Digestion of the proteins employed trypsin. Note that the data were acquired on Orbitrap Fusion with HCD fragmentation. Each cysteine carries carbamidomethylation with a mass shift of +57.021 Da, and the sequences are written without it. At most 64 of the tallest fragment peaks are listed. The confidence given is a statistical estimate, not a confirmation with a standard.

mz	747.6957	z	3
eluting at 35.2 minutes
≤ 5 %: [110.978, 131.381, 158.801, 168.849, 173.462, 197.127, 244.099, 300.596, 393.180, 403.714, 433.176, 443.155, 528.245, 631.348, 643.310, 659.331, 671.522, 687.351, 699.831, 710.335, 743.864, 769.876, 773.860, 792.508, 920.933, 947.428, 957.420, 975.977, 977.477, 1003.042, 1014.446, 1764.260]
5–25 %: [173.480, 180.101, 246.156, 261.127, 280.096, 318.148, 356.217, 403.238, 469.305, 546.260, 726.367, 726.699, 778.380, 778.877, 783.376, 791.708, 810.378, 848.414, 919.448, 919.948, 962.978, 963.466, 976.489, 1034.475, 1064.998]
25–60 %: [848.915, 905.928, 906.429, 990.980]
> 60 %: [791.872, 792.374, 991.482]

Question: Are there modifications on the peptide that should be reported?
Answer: Yes. Mods: oxidation on M2.

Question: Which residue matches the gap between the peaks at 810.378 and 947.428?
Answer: The distance between the peaks is 137.050, which fits the residue mass of histidine (H), 137.059.

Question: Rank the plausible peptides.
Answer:
#1 LM(ox)GLDLPSGGHLSHGYQTDAR - 0.99

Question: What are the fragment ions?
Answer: 197.127: b2-CH4SO, 246.156: y2, 261.127: b2, 318.148: b3, 393.180: internal YQT, 433.176: internal M(ox)GLD, 528.245: b5-H2O, 546.260: b5, 699.831: y13(2+), 726.367: precursor-CH4SO(3+), 726.699: precursor-CH4SO(3+) isotope, 791.872: y15(2+), 792.374: y15(2+) isotope, 810.378: y7, 848.414: y16(2+), 848.915: y16(2+) isotope, 905.928: y17(2+), 906.429: y17(2+) isotope, 947.428: y8, 990.980: y19(2+), 991.482: y19(2+) isotope, 1034.475: y9

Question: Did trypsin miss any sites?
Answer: Zero.

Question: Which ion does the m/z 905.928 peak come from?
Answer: That peak, m/z 905.928, is y17(2+): the last 17 residues (DLPSGGHLSHGYQTDAR), charge 2+.

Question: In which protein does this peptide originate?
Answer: Serine hydroxymethyltransferase (shm1, B6JYU6), residues 125 to 145.

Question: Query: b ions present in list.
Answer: b2, b3 and b5.